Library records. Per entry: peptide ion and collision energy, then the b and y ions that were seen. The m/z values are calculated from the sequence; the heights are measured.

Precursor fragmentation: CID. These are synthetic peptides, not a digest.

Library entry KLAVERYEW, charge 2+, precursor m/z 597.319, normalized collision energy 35
	205.10|9 y1
	242.19|9 b2
	313.22|5 b3
	327.16|2 y4^2
	349.22|2 b6^2
	412.29|8 b4
	430.75|4 b7^2
	441.21|3 y6^2
	476.73|3 y7^2
	495.27|81 b8^2
	497.20|1 y3
	533.27|5 y8^2
	541.33|7 b5
	653.30|12 y4
	697.44|4 b6
	782.35|31 y5
	860.50|6 b7
	881.42|27 y6
	952.45|100 y7
	989.54|11 b8
	1065.54|65 y8

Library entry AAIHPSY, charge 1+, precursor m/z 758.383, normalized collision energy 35
	366.17|14 y3
	393.22|100 b4
	490.28|6 b5
	503.22|13 y4
	577.31|14 b6
	616.31|6 y5

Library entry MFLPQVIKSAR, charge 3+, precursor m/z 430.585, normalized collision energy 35
	279.12|25 b2
	392.20|10 b3
	401.25|1 y7^2
	449.78|45 y8^2
	506.32|100 y9^2
	579.85|71 y10^2